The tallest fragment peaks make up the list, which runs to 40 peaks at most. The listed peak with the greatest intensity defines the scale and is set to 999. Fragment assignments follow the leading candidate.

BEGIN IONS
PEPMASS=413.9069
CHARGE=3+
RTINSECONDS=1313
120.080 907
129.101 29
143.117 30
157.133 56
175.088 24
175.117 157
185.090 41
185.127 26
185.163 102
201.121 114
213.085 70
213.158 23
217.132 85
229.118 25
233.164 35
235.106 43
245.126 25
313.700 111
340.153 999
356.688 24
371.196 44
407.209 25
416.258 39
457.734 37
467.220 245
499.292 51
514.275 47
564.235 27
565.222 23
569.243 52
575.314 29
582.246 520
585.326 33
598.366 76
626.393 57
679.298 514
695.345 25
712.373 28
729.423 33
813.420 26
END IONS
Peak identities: 175.117 y_1+ +R | 575.314 y_5+ | 712.373 y_6+ +H | 356.688 y_6++ | 813.420 y_7+ +T | 407.209 y_7++ | 457.734 y_8++ +T | 514.275 y_9++ +I | 213.158 b_2+ +IV | 695.345 y_6-NH3+ | 185.163 a_2+
Rank 1: IVITTHESAIR
Est. probability: 0.90
Calculated monoisotopic mass: 1238.6983 Da
Share of listed intensity explained: 11%
Bond coverage: 6 of 10
Residues whose order the peaks leave open: I1-V2, E7-I10

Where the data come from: The sample was digested using trypsin. The measurements used Orbitrap Exploris 480 as the mass spectrometer and HCD for fragmentation.